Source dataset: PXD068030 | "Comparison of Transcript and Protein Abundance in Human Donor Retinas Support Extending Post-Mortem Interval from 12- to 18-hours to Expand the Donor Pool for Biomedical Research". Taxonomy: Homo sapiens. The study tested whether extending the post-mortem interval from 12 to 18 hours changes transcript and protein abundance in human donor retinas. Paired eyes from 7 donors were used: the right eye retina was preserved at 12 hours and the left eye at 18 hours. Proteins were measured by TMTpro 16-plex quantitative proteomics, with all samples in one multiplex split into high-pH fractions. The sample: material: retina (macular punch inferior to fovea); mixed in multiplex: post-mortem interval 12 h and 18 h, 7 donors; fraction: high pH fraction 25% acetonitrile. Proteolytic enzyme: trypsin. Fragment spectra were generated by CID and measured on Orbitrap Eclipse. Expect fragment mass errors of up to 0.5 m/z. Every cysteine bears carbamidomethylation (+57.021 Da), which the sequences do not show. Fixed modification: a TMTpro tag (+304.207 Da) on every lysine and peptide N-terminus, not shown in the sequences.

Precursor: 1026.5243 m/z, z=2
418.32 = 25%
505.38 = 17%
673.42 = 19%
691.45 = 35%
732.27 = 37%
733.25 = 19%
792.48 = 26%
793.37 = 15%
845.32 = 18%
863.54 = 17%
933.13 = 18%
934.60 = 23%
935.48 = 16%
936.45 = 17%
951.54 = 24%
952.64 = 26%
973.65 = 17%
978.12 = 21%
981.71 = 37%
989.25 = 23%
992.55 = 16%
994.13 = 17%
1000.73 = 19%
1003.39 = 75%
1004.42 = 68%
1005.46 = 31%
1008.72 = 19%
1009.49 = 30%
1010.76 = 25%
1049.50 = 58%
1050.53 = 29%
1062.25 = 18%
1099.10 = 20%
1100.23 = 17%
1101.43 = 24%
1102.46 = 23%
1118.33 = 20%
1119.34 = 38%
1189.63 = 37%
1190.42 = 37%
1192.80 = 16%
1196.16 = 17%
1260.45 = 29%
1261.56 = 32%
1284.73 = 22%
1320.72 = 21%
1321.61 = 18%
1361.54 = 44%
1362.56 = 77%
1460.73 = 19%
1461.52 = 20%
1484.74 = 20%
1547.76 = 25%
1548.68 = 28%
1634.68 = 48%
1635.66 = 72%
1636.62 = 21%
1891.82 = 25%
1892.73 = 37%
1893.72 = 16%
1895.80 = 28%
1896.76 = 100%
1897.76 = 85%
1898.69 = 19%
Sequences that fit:
1) LSSVTAADTAVYYCAR | confident, 99%
PTMs: only the fixed ones | Chemical formula: C83[13C]7H143N21[15N]2O29S | Theoretical neutral mass: 2051.0318 Da | Explained intensity: 38% | Bond coverage: 9 of 15 | Observed mass: 2051.034 Da | Order not shown by the fragments: T9-V11, Y12-R16
Fragment annotation: b1 (418.32); b2 (505.38); b4-H2O (673.42); b4 (691.45); y5 (732.27); y5 isotope (733.25); b5 (792.48); b5 isotope (793.37); b6 (863.54); b7 (934.60); b7 isotope (935.48); y8 (1003.39); b8 (1049.50); b8 isotope (1050.53); y9-NH3 (1101.43); y9 (1118.33); y10 (1189.63); y11 (1260.45); b11 (1320.72); b11 isotope (1321.61); y12 (1361.54); y13 (1460.73); y14 (1547.76); y14 isotope (1548.68); y15 (1634.68)